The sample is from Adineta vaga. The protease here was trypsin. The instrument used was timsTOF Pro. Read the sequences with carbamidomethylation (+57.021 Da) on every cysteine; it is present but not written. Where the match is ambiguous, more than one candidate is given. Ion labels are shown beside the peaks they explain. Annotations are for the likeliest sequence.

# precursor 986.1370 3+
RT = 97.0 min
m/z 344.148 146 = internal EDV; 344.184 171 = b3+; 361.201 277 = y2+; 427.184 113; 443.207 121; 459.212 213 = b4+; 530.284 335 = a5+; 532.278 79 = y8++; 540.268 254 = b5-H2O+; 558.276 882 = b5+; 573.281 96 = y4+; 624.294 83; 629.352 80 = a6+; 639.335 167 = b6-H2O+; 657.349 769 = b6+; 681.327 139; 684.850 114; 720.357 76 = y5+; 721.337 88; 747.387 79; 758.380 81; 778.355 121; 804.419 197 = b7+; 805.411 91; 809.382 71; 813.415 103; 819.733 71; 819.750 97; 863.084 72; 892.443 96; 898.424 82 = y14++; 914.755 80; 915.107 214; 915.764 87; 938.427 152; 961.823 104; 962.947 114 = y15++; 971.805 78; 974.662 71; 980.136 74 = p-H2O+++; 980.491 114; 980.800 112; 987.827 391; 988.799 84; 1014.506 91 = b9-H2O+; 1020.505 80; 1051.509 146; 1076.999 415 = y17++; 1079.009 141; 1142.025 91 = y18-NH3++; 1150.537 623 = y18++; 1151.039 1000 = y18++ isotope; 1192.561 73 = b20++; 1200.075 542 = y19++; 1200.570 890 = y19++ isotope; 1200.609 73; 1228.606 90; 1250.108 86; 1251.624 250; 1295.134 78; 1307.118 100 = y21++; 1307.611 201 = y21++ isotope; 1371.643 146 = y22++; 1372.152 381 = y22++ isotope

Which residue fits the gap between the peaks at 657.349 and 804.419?
Taking the difference yields 147.070, in agreement with phenylalanine (F), residue mass 147.068.

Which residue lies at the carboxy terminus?
Arginine (R).

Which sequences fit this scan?
1. TLEDVVFDIEQLNFDDTNKFPDWR (almost certain)